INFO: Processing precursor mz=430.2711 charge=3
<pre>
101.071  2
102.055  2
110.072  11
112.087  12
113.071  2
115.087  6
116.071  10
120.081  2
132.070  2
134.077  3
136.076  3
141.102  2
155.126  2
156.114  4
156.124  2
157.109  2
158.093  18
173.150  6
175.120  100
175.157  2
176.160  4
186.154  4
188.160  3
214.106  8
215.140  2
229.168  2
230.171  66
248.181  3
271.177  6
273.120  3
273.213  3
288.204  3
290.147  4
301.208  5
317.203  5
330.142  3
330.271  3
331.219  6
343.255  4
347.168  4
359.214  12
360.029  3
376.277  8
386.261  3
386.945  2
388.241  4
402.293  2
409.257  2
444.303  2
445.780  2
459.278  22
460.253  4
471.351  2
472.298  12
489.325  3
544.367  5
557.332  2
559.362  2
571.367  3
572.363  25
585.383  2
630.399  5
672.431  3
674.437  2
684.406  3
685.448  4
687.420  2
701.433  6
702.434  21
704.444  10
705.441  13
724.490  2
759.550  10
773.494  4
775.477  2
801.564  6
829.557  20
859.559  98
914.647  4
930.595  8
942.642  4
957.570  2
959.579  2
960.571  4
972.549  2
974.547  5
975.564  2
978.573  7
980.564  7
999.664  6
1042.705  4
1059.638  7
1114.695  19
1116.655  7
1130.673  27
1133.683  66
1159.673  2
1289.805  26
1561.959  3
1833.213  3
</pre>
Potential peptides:
  (tmt)-ELK(tmt)IGDR: 99%
Molecular formula: C51[13C]8H103N13[15N]2O16
Calculated monoisotopic mass: 1287.7916 Da
Intensity explained: 36%
Cleavages seen: 6 of 6
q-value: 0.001
Protein's organism: Homo sapiens
Peaks accounted for: 102.055 = imm(E), 112.087 = imm(R-NH3), 157.109 = y(1)-H2O, 158.093 = y(1)-NH3, 175.120 = y(1), 230.171 = cleaved tag, 273.120 = y(2)-NH3, 290.147 = y(2), 330.142 = y(3)-NH3, 331.219 = a(1), 347.168 = y(3), 359.214 = b(1), 409.257 = y(5)++, 444.303 = a(2), 460.253 = y(4), 472.298 = b(2), 801.564 = a(3), 829.557 = b(3), 914.647 = a(4), 930.595 = y(6), 942.642 = b(4), 999.664 = b(5), 1114.695 = b(6)

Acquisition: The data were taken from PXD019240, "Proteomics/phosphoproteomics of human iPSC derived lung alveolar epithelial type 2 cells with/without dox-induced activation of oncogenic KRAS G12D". The material is from Homo sapiens. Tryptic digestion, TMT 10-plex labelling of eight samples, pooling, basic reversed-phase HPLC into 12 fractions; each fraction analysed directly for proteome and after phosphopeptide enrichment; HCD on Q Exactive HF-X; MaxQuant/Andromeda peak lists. Experimental condition: strain: iPSC line with NKX2-1 GFP and SFTPC tdTomato reporters; material: iPSC-derived alveolar epithelial type 2 cells; genotype: doxycycline-inducible KRAS G12D in AAVS1; extract: whole proteome; tmt mix: doxycycline vs vehicle. The sample was digested using trypsin. Analysis was carried out on Q Exactive HF-X. Processing: isotope clusters collapsed and converted to charge 1; other peaks left as measured.